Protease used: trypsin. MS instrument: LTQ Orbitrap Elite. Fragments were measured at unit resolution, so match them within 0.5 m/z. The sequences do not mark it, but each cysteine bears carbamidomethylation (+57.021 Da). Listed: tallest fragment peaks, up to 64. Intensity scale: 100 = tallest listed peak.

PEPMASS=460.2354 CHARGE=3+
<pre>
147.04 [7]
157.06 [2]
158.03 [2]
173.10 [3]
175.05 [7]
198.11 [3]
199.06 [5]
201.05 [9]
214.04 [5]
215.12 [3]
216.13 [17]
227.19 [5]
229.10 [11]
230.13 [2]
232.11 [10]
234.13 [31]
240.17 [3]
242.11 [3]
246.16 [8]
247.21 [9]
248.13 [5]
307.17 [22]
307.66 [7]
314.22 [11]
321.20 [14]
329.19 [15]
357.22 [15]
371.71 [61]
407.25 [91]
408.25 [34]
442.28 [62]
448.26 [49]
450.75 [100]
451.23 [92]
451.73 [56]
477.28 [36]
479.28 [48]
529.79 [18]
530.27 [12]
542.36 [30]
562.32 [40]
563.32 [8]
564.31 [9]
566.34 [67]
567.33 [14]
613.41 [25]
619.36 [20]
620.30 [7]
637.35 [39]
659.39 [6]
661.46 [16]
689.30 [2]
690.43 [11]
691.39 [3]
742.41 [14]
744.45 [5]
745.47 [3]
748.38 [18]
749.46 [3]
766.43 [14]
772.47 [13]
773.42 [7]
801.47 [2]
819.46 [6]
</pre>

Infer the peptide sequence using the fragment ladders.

Precursor record: m/z 460.2354 | charge 3+ | neutral mass 1377.684 Da.

y series, reading in from the C-terminus, initial value water plus a proton (19.018):
y1 147.04: +128.02 = K/Q
y2 234.13: +87.09 = S
y3 321.20: +87.07 = S
y4 408.25: +87.05 = S
y5 479.28: +71.03 = A
y6 566.34: +87.06 = S
y7 637.35: +71.01 = A
y8 766.43: +129.08 = E
Interval from the last y ion to the full peptide (MH+): 612.26 = a stretch of undetermined residues

b series, read from the N-terminus, starting from a proton (1.007):
b(n) 542.36: +541.35 = a stretch of undetermined residues
b(n) 613.41: +71.05 = A
b(n) 742.41: +129.00 = E

These steps get as far as {541.35}AEASASSS(K/Q), leaving the gaps open.

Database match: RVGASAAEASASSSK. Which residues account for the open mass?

- RVGASA: calculated 541.297, observed 541.35
The whole peptide comes to 1377.685 Da, against 1377.684 measured.

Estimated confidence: almost certain
Explained peaks:
y1+ 147.04
y2-H2O+ 216.13
y2+ 234.13
y5++ 240.17
b7++ 307.17
y3+ 321.20
b8++ 371.71
b9++ 407.25
y4+ 408.25
b10++ 450.75
b11-H2O++ 477.28
y5+ 479.28
b12++ 529.79
b6+ 542.36
y13++ 562.32
b13-H2O++ 564.31
y6+ 566.34
y6+ M+1 567.33
b7+ 613.41
y7-H2O+ 619.36
y7+ 637.35
b8+ 742.41
y8-H2O+ 748.38
y8-H2O+ M+1 749.46
y8+ 766.43
y9-H2O+ 819.46